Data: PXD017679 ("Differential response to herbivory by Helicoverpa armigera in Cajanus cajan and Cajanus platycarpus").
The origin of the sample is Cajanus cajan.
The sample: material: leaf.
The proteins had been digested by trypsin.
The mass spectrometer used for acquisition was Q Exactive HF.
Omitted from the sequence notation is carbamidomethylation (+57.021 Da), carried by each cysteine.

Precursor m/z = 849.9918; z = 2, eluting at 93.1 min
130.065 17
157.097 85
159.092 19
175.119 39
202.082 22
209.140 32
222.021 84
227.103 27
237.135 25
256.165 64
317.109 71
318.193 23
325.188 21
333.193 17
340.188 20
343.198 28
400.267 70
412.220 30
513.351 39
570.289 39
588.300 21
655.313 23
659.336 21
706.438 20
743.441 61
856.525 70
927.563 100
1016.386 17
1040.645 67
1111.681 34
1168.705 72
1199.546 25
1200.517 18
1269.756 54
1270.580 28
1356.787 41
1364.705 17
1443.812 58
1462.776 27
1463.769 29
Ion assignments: y1 +R (175.119), y3 +PK (400.267), y4 +I (513.351), y6 +TE (743.441), y7 +L (856.525), y8 +A (927.563), y9 +L (1040.645), y10 +A (1111.681), y11 +G (1168.705), y12 +T (1269.756), y13 +S (1356.787), y14 +S (1443.812), b1 +[+43.0058]-I (157.097), b2 +V (256.165), b3 +S (343.198), b6 +STG (588.300), b7 +A (659.336), b3-H2O (325.188), b4-H2O (412.220), b6-H2O (570.289), internal EIP (340.188)
Best match: [+43.0058]-IVSSTGALALTEIPKR (0.90)
Mods: carbamylation on the N-terminus
Chemical formula: C74H131N21O24
Precursor mass error: +0.9 ppm
Explained intensity: 66%
Backbone bonds with an ion: 13 of 15
Precursor neutral mass: 1697.969 Da
Order taken from the database: T11-E12, P14-K15